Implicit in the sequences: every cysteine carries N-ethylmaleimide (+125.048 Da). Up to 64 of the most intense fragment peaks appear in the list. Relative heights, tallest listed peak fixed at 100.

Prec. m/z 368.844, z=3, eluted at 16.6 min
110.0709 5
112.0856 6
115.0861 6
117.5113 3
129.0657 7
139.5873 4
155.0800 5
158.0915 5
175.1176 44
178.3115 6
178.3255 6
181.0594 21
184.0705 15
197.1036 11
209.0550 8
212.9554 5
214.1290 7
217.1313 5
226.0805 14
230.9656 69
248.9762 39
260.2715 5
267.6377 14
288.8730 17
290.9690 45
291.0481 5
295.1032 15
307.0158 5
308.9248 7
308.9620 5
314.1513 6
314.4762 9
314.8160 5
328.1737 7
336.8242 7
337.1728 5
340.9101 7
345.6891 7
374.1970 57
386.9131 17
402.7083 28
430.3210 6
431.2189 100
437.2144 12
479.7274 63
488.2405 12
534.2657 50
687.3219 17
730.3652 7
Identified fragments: y1+ +R at 175.1176 | y3+ +FD at 437.2144 | y4+ +P at 534.2657 | y4++ at 267.6377 | y5++ +R at 345.6891 | y6++ +G at 374.1970 | y7++ +G at 402.7083 | y8++ +G at 431.2189 | y9++ +N at 488.2405 | y1-NH3+ at 158.0915 | y5-NH3++ at 337.1728 | y6-NH3+ at 730.3652 | y9-NH3++ at 479.7274 | b2-H2O+ at 226.0805 | GR internal at 214.1290 | GGGR internal at 328.1737 | immonium R-NH3 at 112.0856
Candidates, best first:
  ENGGGRPFDR, probability 99%
Mods: none
Formula: C45H69N17O16
Theoretical neutral mass: 1103.5108 Da
Order not shown by the fragments: F8-D9

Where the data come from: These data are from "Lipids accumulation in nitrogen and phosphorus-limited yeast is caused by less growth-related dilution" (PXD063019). Species listed for the study: Yarrowia lipolytica and Rhodotorula toruloides. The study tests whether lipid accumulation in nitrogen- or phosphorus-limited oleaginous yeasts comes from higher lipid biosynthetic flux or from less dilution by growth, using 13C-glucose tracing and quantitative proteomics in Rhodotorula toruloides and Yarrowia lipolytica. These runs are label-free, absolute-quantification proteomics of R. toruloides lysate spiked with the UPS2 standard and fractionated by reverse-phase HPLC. Recorded for this sample: strain: IFO0880; material: cells; method: label-free data-dependent acquisition, Orbitrap Fusion Lumos. The digesting enzyme was trypsin. Fragmentation was carried out by HCD.